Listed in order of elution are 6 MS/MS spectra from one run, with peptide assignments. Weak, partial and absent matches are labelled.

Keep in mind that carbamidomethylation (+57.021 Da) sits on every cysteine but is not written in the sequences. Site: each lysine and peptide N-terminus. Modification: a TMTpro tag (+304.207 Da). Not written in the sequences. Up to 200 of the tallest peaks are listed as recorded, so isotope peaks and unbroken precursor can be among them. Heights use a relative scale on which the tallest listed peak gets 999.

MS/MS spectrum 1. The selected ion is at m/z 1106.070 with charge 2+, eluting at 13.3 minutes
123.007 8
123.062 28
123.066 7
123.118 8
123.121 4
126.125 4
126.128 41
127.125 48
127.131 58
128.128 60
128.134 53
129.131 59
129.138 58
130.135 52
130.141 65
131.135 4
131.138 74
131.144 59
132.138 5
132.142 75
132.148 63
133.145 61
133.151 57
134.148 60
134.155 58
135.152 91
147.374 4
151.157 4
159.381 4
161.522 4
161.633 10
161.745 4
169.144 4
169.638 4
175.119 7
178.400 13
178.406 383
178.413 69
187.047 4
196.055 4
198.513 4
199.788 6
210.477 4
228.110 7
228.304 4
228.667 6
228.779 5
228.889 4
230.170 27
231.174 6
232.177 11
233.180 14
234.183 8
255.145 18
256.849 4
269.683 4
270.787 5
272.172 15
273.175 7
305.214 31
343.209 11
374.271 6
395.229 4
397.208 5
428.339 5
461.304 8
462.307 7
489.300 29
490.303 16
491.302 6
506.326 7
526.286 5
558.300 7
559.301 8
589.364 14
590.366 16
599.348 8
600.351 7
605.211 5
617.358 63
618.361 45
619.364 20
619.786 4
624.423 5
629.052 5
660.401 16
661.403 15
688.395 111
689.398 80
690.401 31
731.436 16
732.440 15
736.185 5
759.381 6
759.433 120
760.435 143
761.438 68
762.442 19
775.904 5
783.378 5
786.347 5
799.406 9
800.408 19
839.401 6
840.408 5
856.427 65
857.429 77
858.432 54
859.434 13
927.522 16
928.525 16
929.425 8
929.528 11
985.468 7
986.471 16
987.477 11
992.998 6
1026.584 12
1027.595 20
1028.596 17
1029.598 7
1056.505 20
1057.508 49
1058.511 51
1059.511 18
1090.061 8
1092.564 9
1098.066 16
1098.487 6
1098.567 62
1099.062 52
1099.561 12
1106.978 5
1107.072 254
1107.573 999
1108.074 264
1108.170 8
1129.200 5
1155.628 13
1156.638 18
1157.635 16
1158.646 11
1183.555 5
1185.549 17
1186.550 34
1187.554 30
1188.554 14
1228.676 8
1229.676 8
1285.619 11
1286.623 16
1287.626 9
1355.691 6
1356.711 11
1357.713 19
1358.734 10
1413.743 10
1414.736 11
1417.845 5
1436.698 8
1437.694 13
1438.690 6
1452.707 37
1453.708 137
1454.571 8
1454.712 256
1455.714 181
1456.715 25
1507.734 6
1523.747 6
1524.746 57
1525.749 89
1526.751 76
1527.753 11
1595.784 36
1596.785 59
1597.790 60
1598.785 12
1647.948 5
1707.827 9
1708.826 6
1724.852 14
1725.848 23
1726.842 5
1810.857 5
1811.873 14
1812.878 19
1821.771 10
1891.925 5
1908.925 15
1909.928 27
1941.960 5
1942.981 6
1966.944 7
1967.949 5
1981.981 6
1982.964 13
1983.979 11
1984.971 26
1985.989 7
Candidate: PSQAAPAVEAEGPGSSQAPR (firm, 99%)
Explained intensity: 31%; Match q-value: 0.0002; Protein match: Alpha-taxilin (TXLNA, P40222); Location: 34-53
Annotated peaks: [(759.433, "b5"), (688.395, "b4"), (135.152, "reporter ion"), (689.398, "b4 13C"), (132.142, "reporter ion"), (131.138, "reporter ion"), (130.141, "reporter ion"), (856.427, "y9"), (132.148, "reporter ion"), (617.358, "b3"), (133.145, "reporter ion"), (128.128, "reporter ion"), (134.148, "reporter ion"), (129.131, "reporter ion"), (131.144, "reporter ion"), (134.155, "reporter ion"), (129.138, "reporter ion"), (127.131, "reporter ion"), (133.151, "reporter ion"), (128.134, "reporter ion"), (130.135, "reporter ion"), (127.125, "reporter ion"), (618.361, "b3 13C"), (126.128, "reporter ion"), (1452.707, "y15"), (690.401, "b4 13C2"), (305.214, "whole tag"), (489.300, "b2"), (1056.505, "y11"), (619.364, "b3 13C2"), (255.145, "y2-NH3"), (1156.638, "b9 13C"), (1185.549, "y12"), (490.303, "b2 13C"), (1157.635, "b9 13C2"), (927.522, "b7"), (660.401, "a4"), (731.436, "a5"), (928.525, "b7 13C"), (272.172, "y2"), (589.364, "a3"), (1155.628, "b9"), (1026.584, "b8"), (343.209, "y3"), (1158.646, "b9 13C3"), (929.528, "b7 13C2"), (799.406, "y8"), (599.348, "b3-H2O"), (461.304, "a2"), (175.119, "y1"), (558.300, "y5"), (985.468, "y10"), (839.401, "y9-NH3"), (1523.747, "y16"), (374.271, "a1"), (491.302, "b2 13C2"), (132.138, "reporter ion"), (397.208, "int(PAVE)"), (840.408, "y9-NH3 13C"), (126.125, "reporter ion"), (131.135, "reporter ion")]

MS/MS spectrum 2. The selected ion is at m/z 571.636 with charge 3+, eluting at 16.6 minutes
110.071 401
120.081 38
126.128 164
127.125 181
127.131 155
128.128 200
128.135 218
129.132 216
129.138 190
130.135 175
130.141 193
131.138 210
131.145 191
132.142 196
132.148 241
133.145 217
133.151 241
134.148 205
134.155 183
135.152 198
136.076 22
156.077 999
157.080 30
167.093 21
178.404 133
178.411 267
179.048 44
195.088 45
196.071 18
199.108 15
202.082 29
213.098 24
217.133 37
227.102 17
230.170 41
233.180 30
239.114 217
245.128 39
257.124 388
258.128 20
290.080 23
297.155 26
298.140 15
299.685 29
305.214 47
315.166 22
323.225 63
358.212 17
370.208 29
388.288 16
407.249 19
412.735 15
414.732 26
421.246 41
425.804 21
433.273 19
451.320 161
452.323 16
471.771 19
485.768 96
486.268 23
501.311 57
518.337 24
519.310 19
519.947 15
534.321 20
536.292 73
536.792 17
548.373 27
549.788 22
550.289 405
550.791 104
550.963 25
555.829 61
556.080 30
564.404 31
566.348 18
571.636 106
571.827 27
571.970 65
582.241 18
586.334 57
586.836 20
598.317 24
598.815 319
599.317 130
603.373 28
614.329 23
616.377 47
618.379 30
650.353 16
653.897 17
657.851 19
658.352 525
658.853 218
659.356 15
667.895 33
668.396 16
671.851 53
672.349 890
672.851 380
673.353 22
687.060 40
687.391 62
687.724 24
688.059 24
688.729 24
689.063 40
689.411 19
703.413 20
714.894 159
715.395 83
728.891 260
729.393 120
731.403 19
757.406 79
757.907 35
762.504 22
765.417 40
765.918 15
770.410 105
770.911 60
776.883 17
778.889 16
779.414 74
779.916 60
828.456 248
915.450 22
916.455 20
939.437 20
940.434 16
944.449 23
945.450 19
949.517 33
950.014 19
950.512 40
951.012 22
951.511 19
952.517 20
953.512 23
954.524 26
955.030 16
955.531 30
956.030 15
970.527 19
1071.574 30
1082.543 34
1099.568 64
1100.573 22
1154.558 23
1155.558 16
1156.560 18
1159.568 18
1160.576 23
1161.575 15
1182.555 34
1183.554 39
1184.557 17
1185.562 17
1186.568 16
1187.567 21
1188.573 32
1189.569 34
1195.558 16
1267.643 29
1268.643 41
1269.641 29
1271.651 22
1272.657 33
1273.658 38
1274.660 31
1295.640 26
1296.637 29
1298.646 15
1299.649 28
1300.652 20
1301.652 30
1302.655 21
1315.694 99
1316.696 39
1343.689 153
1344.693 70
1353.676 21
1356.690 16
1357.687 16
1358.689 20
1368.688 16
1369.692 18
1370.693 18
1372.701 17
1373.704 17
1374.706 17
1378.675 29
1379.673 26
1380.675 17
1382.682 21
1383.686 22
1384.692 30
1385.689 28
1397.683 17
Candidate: GRPPEEEPFITH (firm, 99%)
Explained intensity: 67%; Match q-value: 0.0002; Protein match: 1-phosphatidylinositol 4,5-bisphosphate phosphodiesterase beta-3 (PLCB3, Q01970); Location: 368-379
Annotated peaks: [(156.077, "y1"), (672.349, "b9^2+"), (550.289, "b7^2+"), (110.071, "H immonium"), (257.124, "y2"), (672.851, "b9^2+ 13C"), (598.815, "b8^2+"), (728.891, "b10^2+"), (132.148, "reporter ion"), (133.151, "reporter ion"), (128.135, "reporter ion"), (133.145, "reporter ion"), (239.114, "y2-H2O"), (129.132, "reporter ion"), (131.138, "reporter ion"), (134.148, "reporter ion"), (128.128, "reporter ion"), (135.152, "reporter ion"), (132.142, "reporter ion"), (130.141, "reporter ion"), (131.145, "reporter ion"), (129.138, "reporter ion"), (134.155, "reporter ion"), (127.125, "reporter ion"), (130.135, "reporter ion"), (126.128, "reporter ion"), (127.131, "reporter ion"), (1343.689, "b9"), (599.317, "b8^2+ 13C"), (729.393, "b10^2+ 13C"), (571.636, "parent^3+"), (770.410, "b11-H2O^2+"), (550.791, "b7^2+ 13C"), (1315.694, "a9"), (485.768, "b6^2+"), (779.414, "b11^2+"), (1344.693, "b9 13C"), (571.970, "parent^3+ 13C"), (1099.568, "b7"), (779.916, "b11^2+ 13C"), (770.911, "b11-H2O^2+ 13C"), (501.311, "b2-NH3"), (305.214, "whole tag"), (421.246, "b5^2+"), (1316.696, "a9 13C"), (245.128, "int(PF)"), (120.081, "F immonium"), (217.133, "int(PF-CO)"), (1082.543, "b7-NH3"), (955.531, "b6-H2O 13C3"), (157.080, "y1 13C"), (1071.574, "a7"), (370.208, "y3"), (299.685, "b3-NH3^2+"), (954.524, "b6-H2O 13C2"), (518.337, "b2"), (486.268, "b6^2+ 13C"), (614.329, "y5"), (953.512, "b6-H2O 13C"), (1100.573, "b7 13C"), (673.353, "b9^2+ 13C2"), (258.128, "y2 13C"), (952.517, "b6-H2O"), (970.527, "b6"), (582.241, "int(PPEEE)"), (358.212, "int(PFI)"), (227.102, "int(PE)"), (1195.558, "y10"), (199.108, "int(PE-CO)"), (412.735, "b5-NH3^2+")]

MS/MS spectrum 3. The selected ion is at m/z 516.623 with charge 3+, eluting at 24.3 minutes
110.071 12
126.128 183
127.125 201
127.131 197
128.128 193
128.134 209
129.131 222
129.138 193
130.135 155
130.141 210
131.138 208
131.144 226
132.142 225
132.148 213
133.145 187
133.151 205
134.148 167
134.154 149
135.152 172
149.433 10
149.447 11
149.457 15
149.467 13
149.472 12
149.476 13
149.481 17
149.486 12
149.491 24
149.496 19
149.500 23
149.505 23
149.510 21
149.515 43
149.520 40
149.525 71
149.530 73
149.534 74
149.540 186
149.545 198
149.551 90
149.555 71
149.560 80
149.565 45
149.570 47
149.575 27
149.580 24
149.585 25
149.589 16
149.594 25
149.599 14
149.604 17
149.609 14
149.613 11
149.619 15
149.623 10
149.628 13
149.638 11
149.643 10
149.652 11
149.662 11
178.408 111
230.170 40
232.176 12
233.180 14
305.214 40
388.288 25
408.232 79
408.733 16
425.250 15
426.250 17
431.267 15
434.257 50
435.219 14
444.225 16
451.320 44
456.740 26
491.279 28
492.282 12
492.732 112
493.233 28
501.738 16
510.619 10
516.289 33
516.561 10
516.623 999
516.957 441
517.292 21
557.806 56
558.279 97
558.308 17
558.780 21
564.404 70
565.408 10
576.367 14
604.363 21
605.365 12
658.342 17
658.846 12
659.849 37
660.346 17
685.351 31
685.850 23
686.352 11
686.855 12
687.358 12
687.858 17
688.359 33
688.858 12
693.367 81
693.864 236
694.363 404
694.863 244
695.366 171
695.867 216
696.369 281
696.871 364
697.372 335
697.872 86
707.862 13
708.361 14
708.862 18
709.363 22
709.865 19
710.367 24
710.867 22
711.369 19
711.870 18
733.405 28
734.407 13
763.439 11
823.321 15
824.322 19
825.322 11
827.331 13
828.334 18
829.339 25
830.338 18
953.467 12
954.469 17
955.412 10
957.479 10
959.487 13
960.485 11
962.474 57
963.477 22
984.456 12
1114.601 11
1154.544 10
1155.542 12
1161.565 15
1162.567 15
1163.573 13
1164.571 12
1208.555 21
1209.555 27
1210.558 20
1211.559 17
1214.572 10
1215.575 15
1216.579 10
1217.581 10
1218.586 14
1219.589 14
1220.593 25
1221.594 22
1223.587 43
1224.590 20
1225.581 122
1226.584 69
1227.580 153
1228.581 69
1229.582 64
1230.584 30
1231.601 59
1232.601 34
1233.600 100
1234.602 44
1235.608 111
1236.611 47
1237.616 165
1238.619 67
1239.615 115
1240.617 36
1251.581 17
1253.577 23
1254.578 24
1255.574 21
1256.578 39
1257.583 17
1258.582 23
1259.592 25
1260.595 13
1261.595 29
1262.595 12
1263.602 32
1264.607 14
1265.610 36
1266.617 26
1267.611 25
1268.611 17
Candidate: EGLENDLK with a sodium ion in place of a proton (+21.982 Da) (unlocalised) (tentative, 40%); alternatively none of these (tentative, 60%)
Annotated peaks: [(516.623, "parent^3+"), (516.957, "parent^3+ 13C"), (131.144, "reporter ion"), (132.142, "reporter ion"), (129.131, "reporter ion"), (132.148, "reporter ion"), (130.141, "reporter ion"), (128.134, "reporter ion"), (131.138, "reporter ion"), (133.151, "reporter ion"), (127.125, "reporter ion"), (127.131, "reporter ion"), (129.138, "reporter ion"), (128.128, "reporter ion"), (133.145, "reporter ion"), (126.128, "reporter ion"), (135.152, "reporter ion"), (134.148, "reporter ion"), (130.135, "reporter ion"), (134.154, "reporter ion"), (408.232, "y4^2+"), (564.404, "y2"), (557.806, "y7^2+"), (434.257, "b1"), (451.320, "y1"), (305.214, "whole tag"), (733.405, "b4"), (491.279, "b2"), (604.363, "b3"), (517.292, "parent^3+ 13C2"), (558.308, "y7^2+ 13C"), (408.733, "y4^2+ 13C"), (576.367, "a3"), (734.407, "b4 13C"), (984.456, "b6"), (492.282, "b2 13C"), (605.365, "b3 13C"), (1114.601, "y7"), (565.408, "y2 13C"), (510.619, "parent-H2O^3+")]

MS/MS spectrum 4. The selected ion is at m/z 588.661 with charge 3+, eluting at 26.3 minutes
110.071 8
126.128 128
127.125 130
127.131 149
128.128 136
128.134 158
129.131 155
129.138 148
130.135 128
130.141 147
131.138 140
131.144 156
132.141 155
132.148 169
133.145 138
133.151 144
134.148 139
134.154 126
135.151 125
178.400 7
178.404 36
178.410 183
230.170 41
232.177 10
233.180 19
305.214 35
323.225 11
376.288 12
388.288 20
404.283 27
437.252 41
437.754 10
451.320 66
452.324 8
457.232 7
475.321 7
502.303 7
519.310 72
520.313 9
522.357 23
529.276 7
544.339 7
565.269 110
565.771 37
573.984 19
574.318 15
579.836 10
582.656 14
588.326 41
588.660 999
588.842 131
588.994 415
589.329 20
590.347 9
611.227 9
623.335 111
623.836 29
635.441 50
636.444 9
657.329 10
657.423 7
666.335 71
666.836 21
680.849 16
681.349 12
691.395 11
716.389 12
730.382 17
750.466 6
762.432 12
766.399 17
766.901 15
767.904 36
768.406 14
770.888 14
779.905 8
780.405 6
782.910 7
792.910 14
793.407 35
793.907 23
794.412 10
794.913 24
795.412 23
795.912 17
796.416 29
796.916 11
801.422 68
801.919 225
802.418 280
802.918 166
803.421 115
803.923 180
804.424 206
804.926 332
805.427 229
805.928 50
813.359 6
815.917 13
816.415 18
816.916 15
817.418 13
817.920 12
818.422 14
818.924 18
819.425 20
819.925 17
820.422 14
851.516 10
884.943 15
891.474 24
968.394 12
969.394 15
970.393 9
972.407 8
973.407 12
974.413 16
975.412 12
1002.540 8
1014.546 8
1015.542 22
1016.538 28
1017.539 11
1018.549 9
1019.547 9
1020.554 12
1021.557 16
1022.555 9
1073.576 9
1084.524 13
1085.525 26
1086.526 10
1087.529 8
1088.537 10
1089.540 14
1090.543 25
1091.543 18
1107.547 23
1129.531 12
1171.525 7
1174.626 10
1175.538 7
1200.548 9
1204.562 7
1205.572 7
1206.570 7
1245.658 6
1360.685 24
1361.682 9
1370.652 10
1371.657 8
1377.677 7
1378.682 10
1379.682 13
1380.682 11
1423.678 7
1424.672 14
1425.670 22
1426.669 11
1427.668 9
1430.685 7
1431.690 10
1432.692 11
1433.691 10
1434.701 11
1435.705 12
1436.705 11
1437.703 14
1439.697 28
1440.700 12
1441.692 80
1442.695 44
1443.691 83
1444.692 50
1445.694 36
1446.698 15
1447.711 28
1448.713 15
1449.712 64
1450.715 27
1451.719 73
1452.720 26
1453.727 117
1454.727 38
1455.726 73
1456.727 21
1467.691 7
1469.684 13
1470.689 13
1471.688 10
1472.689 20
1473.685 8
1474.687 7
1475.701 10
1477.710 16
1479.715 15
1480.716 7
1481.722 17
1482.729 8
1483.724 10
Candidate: VDATAETDLAK and a sodium ion in place of a proton (+21.982 Da), position not fixed by the fragments (tentative, 40%); alternatively none of these (tentative, 60%)
Annotated peaks: [(588.660, "parent^3+"), (588.994, "parent^3+ 13C"), (132.148, "reporter ion"), (128.134, "reporter ion"), (131.144, "reporter ion"), (132.141, "reporter ion"), (129.131, "reporter ion"), (127.131, "reporter ion"), (129.138, "reporter ion"), (130.141, "reporter ion"), (133.151, "reporter ion"), (131.138, "reporter ion"), (134.148, "reporter ion"), (133.145, "reporter ion"), (128.128, "reporter ion"), (127.125, "reporter ion"), (130.135, "reporter ion"), (126.128, "reporter ion"), (134.154, "reporter ion"), (135.151, "reporter ion"), (623.335, "y9^2+"), (519.310, "b2"), (451.320, "y1"), (635.441, "y3"), (437.252, "y5^2+"), (305.214, "whole tag"), (623.836, "y9^2+ 13C"), (404.283, "b1"), (891.474, "b6"), (1360.685, "y10"), (522.357, "y2"), (589.329, "parent^3+ 13C2"), (680.849, "y10^2+"), (582.656, "parent-H2O^3+"), (762.432, "b5"), (1129.531, "b8"), (376.288, "a1"), (681.349, "y10^2+ 13C"), (691.395, "b4"), (437.754, "y5^2+ 13C"), (1174.626, "y8"), (1073.576, "y7"), (590.347, "b3"), (1361.682, "y10 13C"), (520.313, "b2 13C"), (636.444, "y3 13C"), (452.324, "y1 13C"), (1002.540, "y6"), (1245.658, "y9")]

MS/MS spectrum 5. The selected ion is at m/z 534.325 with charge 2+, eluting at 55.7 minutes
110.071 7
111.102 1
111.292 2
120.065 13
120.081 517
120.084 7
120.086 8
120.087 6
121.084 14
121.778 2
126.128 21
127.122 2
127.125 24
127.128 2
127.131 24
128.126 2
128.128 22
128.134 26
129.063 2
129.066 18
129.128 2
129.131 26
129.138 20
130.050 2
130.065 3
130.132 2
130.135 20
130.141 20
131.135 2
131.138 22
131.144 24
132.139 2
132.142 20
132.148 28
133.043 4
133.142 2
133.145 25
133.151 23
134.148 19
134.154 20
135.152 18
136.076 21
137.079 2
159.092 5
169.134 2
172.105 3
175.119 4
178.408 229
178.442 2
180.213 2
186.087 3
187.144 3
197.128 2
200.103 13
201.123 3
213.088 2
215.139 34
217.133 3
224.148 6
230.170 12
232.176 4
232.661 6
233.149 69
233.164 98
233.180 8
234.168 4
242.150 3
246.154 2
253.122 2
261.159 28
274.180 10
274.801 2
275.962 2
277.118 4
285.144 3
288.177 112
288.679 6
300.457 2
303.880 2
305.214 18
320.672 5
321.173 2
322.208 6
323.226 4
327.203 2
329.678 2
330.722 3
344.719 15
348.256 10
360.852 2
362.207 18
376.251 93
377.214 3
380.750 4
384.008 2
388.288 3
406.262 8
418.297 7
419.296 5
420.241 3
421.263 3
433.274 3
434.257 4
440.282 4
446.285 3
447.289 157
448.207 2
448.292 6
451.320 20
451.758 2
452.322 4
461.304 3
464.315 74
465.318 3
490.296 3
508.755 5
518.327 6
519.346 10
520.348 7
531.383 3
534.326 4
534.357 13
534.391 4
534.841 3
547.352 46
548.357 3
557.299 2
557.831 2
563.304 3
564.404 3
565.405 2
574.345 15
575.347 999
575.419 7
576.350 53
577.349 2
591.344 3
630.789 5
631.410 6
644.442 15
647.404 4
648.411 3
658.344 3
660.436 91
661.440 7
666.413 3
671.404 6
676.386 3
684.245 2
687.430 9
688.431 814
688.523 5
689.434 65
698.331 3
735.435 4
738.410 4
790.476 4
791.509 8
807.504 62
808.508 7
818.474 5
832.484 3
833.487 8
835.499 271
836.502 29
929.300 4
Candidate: AAQIFIT (firm, 99%)
Explained intensity: 81%; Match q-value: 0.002; Protein match: Nuclear transcription factor Y subunit gamma (NFYC, Q13952); Location: 72-78
Annotated peaks: [(575.347, "b3"), (688.431, "b4"), (120.081, "F immonium"), (835.499, "b5"), (447.289, "b2"), (233.164, "int(IF-CO)"), (376.251, "b1"), (660.436, "a4"), (233.149, "y2"), (689.434, "b4 13C"), (807.504, "a5"), (576.350, "b3 13C"), (547.352, "a3"), (215.139, "y2-H2O"), (836.502, "b5 13C"), (261.159, "int(IF)"), (132.148, "reporter ion"), (128.134, "reporter ion"), (129.131, "reporter ion"), (133.145, "reporter ion"), (131.144, "reporter ion"), (127.131, "reporter ion"), (127.125, "reporter ion"), (133.151, "reporter ion"), (128.128, "reporter ion"), (131.138, "reporter ion"), (126.128, "reporter ion"), (130.141, "reporter ion"), (130.135, "reporter ion"), (134.154, "reporter ion"), (129.138, "reporter ion"), (132.142, "reporter ion"), (134.148, "reporter ion"), (135.152, "reporter ion"), (362.207, "y3-H2O"), (305.214, "whole tag"), (120.065, "y1"), (200.103, "int(AQ)"), (348.256, "a1"), (808.508, "a5 13C"), (661.440, "a4 13C"), (448.292, "b2 13C"), (671.404, "b4-NH3"), (818.474, "b5-NH3"), (534.326, "parent^2+"), (234.168, "int(IF-CO) 13C"), (548.357, "a3 13C"), (242.150, "int(QI)"), (577.349, "b3 13C2"), (129.128, "reporter ion"), (130.132, "reporter ion"), (127.128, "reporter ion"), (127.122, "reporter ion"), (128.126, "reporter ion"), (131.135, "reporter ion"), (132.139, "reporter ion"), (133.142, "reporter ion")]

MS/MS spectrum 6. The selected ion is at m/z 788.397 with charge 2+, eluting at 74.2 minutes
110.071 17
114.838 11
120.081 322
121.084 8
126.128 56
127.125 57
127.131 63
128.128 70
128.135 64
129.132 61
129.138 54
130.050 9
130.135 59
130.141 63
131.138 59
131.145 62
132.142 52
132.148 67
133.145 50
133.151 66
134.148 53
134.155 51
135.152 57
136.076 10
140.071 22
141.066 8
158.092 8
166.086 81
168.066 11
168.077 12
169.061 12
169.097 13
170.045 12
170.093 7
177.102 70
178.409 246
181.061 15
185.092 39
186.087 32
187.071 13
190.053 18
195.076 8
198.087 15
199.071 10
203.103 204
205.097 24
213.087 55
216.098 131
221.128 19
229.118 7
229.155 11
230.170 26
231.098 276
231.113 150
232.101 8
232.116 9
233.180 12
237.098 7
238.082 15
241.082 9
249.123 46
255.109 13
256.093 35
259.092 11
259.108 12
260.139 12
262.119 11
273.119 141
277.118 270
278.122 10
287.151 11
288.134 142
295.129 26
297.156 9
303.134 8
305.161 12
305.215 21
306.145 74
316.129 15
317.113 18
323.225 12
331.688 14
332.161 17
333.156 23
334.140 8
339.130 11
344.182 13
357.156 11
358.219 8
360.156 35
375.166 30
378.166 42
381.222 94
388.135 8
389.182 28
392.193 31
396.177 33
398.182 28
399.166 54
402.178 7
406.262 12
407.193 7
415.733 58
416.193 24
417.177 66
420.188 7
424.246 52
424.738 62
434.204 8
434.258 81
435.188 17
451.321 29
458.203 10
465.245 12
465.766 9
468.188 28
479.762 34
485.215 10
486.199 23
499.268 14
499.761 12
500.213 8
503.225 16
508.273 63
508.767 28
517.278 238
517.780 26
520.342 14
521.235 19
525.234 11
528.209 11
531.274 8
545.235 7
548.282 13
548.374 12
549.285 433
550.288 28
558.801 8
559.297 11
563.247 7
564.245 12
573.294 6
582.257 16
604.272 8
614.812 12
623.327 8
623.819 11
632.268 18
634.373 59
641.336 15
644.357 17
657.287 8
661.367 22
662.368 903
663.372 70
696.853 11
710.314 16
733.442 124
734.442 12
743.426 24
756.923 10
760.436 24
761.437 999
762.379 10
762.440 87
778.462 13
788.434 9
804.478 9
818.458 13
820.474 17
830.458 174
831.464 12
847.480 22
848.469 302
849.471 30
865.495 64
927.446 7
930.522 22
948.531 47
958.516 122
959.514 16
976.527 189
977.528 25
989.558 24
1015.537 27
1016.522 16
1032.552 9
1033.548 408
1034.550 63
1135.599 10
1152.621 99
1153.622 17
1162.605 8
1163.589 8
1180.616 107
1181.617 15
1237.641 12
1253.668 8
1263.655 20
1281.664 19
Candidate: EDLVSQGFTEF (firm, 99%)
Explained intensity: 77%; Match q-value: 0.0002; Protein match: Ubiquitin thioesterase OTUB1 (OTUB1, Q96FW1); Location: 123-133
Annotated peaks: [(761.437, "b4"), (662.368, "b3"), (549.285, "b2"), (1033.548, "b7"), (120.081, "F immonium"), (848.469, "b5"), (231.098, "int(TE)"), (277.118, "y2-H2O"), (203.103, "int(TE-CO)"), (976.527, "b6"), (830.458, "b5-H2O"), (231.113, "int(FT-H2O)"), (288.134, "int(GFT-H2O)"), (273.119, "int(SQG)"), (216.098, "int(SQ)"), (733.442, "a4"), (958.516, "b6-H2O"), (1180.616, "b8"), (1152.621, "a8"), (762.440, "b4 13C"), (166.086, "y1"), (434.258, "b1"), (306.145, "int(GFT)"), (177.102, "int(GF-CO)"), (128.128, "reporter ion"), (663.372, "b3 13C"), (132.148, "reporter ion"), (133.151, "reporter ion"), (128.135, "reporter ion"), (127.131, "reporter ion"), (130.141, "reporter ion"), (1034.550, "b7 13C"), (131.145, "reporter ion"), (129.132, "reporter ion"), (634.373, "a3"), (130.135, "reporter ion"), (131.138, "reporter ion"), (127.125, "reporter ion"), (135.152, "reporter ion"), (126.128, "reporter ion"), (213.087, "int(TE-H2O)"), (129.138, "reporter ion"), (134.148, "reporter ion"), (132.142, "reporter ion"), (134.155, "reporter ion"), (133.145, "reporter ion"), (948.531, "a6"), (249.123, "int(FT)"), (378.166, "y3-H2O"), (396.177, "y3"), (186.087, "int(QG)"), (849.471, "b5 13C"), (550.288, "b2 13C"), (1015.537, "b7-H2O"), (295.129, "y2"), (977.528, "b6 13C"), (743.426, "b4-H2O"), (205.097, "int(GF)"), (333.156, "int(QGF)"), (305.215, "whole tag"), (1263.655, "b9-H2O"), (1281.664, "b9"), (221.128, "int(FT-CO)"), (820.474, "a5"), (1153.622, "a8 13C"), (644.357, "b3-H2O"), (435.188, "int(GFTE)"), (1016.522, "b7-NH3"), (582.257, "y5-H2O"), (959.514, "b6-H2O 13C"), (710.314, "y6-H2O"), (1181.617, "b8 13C"), (198.087, "int(SQ-H2O)"), (255.109, "int(SQG-H2O)"), (406.262, "a1"), (734.442, "a4 13C"), (831.464, "b5-H2O 13C"), (525.234, "y4-H2O"), (278.122, "y2-H2O 13C"), (232.116, "int(FT-H2O) 13C"), (1162.605, "b8-H2O"), (434.204, "int(QGFT)"), (1253.668, "a9"), (121.084, "F immonium 13C"), (531.274, "b2-H2O"), (1163.589, "b8-NH3"), (232.101, "int(TE) 13C"), (158.092, "int(QG-CO)"), (420.188, "int(SQGF)"), (229.118, "int(DL)")]

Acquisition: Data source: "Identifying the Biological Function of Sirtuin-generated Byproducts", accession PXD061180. The sample was sourced from Homo sapiens. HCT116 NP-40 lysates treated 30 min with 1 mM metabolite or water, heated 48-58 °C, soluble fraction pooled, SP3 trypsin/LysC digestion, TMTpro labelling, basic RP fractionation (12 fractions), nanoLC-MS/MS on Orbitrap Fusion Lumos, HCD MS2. Sample conditions: strain: HCT116; material: cell lysate; extract: soluble fraction after 48-58 °C heat gradient; multiplexed treatments: water control, O-acetyl-ADP-ribose, ADP-ribose, nicotinamide, NAD, AMP (1 mM each). The proteins underwent trypsin digestion. MS2 spectra: HCD, acquired on Orbitrap Fusion Lumos.